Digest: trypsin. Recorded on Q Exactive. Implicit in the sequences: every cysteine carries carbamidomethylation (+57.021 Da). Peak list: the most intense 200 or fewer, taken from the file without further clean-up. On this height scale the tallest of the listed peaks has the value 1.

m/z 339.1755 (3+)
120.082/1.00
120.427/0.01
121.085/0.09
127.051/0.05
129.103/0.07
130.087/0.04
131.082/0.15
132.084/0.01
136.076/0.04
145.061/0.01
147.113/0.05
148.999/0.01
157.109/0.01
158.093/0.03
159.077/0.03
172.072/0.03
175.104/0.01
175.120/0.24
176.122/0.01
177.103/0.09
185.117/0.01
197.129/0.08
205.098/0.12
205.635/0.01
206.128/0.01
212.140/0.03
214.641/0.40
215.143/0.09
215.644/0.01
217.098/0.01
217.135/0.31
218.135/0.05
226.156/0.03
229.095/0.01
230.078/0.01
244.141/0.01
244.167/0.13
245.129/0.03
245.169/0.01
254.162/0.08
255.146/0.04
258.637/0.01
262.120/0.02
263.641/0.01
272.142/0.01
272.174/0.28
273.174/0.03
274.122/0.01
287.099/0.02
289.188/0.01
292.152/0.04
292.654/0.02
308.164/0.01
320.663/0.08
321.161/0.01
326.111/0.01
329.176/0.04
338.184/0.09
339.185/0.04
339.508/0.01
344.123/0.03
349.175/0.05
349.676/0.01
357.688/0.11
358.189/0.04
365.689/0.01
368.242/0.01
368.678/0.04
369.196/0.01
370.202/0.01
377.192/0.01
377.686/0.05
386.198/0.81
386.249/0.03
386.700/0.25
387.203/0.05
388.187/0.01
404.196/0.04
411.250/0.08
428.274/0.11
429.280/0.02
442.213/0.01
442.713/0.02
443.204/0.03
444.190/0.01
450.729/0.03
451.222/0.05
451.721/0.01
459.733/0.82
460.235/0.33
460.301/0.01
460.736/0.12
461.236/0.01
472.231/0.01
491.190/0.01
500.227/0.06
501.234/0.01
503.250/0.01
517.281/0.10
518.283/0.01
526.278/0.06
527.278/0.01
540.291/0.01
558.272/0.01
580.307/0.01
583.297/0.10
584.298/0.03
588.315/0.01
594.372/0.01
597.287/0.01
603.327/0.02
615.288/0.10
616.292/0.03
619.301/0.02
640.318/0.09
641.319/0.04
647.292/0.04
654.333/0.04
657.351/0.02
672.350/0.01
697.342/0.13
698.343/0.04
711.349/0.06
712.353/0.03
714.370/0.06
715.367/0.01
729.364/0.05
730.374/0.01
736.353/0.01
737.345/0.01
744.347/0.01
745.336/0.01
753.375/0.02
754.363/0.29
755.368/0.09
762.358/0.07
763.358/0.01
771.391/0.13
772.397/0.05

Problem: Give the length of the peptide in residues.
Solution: Residues: 10.

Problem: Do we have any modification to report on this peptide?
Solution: No reportable modification.

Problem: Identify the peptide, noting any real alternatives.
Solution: {"PFGGGGDRPR": "near certain, 99%"}

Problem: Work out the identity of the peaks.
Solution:
  120.082 immonium F
  121.085 immonium F+i
  157.109 y1-H2O
  158.093 y1-NH3
  172.072 int. GGG
  175.120 y1
  176.122 y1+i
  177.103 int. FG-CO
  205.098 int. FG
  206.128 y3-NH3^2
  214.641 y3^2
  215.143 y3^2+i
  215.644 y3^2+2i
  217.135 a2
  229.095 int. GGGG
  230.078 int. GGD
  245.129 b2
  254.162 y2-H2O
  255.146 y2-NH3
  262.120 int. FGG
  263.641 y4-NH3^2
  272.174 y2
  287.099 int. GGGD
  292.152 y5-NH3^2
  292.654 y5-NH3^2+i
  320.663 y6-NH3^2
  329.176 y6^2
  349.175 y7-NH3^2
  349.676 y7-NH3^2+i
  357.688 y7^2
  358.189 y7^2+i
  377.192 y8-H2O^2
  377.686 y8-NH3^2
  386.198 y8^2
  386.700 y8^2+i
  387.203 y8^2+2i
  411.250 y3-NH3
  428.274 y3
  429.280 y3+i
  450.729 y9-H2O^2
  451.222 y9-NH3^2
  451.721 y9-NH3^2+i
  459.733 y9^2
  460.235 y9^2+i
  460.736 y9^2+2i
  461.236 y9^2+3i
  526.278 y4-NH3
  527.278 y4-NH3+i
  583.297 y5-NH3
  584.298 y5-NH3+i
  640.318 y6-NH3
  641.319 y6-NH3+i
  657.351 y6
  697.342 y7-NH3
  698.343 y7-NH3+i
  714.370 y7
  715.367 y7+i
  744.347 b8
  753.375 y8-H2O
  754.363 y8-NH3
  755.368 y8-NH3+i
  771.391 y8
  772.397 y8+i

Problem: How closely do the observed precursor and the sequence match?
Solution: The error is +5.1 ppm, given a calculated m/z of 339.1738.

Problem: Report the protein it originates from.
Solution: Small ribosomal subunit protein eS10y (RPS10B, Q9FFS8), residues 102 to 111.

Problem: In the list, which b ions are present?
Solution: b2 and b8.